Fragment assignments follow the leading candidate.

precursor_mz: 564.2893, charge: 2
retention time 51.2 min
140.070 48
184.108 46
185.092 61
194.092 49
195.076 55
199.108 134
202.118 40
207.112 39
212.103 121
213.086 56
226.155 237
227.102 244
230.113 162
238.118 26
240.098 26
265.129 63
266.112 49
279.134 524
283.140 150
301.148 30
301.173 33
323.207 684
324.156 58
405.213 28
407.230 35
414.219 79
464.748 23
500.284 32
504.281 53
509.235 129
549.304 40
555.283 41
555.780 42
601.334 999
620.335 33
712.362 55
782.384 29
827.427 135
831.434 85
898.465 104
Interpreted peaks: 199.108 (int. PE-CO), 202.118 (a2), 212.103 (b2-H2O), 213.086 (b2-NH3), 226.155 (int. PK), 227.102 (int. PE), 230.113 (b2), 279.134 (y2), 283.140 (b3-H2O), 301.148 (b3), 301.173 (y5++), 323.207 (int. PPK), 324.156 (int. PEP), 405.213 (y7-H2O++), 407.230 (y3), 414.219 (y7++), 464.748 (b9-H2O++), 504.281 (y4), 509.235 (b5-H2O), 549.304 (int. PEPPK), 555.283 (precursor-H2O++), 555.780 (precursor-NH3++), 601.334 (y5), 712.362 (y6-H2O), 827.427 (y7), 831.434 (b8-H2O), 898.465 (y8)
Candidate: QTAPEPPKPY (0.99)
PTMs: none
Calculated mass: 1126.5659 Da
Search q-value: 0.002
Neutral mass: 1126.564 Da
Specificity: one end was not made by the enzyme

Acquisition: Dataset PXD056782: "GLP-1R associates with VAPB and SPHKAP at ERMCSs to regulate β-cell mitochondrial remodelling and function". Organism(s): Rattus norvegicus. Protein cleavage by trypsin. Data were collected with HCD fragmentation on Q Exactive.